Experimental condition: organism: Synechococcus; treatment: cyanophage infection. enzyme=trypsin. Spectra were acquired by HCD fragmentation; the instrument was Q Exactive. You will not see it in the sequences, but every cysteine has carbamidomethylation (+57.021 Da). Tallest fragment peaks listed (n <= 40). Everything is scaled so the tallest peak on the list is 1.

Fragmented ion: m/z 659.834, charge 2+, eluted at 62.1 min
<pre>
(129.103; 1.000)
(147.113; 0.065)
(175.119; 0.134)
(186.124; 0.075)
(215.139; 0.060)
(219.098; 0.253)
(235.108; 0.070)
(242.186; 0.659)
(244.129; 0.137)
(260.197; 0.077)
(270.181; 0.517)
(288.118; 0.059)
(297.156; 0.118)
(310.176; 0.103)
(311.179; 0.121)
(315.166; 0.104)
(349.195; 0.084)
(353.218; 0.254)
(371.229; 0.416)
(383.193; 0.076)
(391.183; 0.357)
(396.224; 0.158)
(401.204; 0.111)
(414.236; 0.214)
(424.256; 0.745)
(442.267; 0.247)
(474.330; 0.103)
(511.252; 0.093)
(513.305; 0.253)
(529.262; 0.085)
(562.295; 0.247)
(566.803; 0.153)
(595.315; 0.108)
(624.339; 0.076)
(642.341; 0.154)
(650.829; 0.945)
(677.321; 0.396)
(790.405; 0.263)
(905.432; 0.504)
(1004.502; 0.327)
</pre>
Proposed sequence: EGKVDLN[Deamidated]NSSVR
Match confidence: confident, 98%
Mods: deamidation on N7; Formula: C53H91N17O22; Monoisotopic mass: 1317.6525 Da; Backbone bonds with an ion: 8 of 11; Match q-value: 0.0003; Order not fixed by the main ion series: N8-V11
Interpreted peaks: y1 = 175.12, y5 = 562.30, y6 = 677.32, y7 = 790.41, y8 = 905.43, y9 = 1004.50, y10²⁺ = 566.80, y11²⁺ = 595.32, b3 = 315.17, b4 = 414.24, b5 = 529.26, b6 = 642.34, b3-H2O = 297.16, b4-H2O = 396.22, b5-H2O = 511.25, b6-H2O = 624.34, prec-H2O²⁺ = 650.83, internal GK = 186.12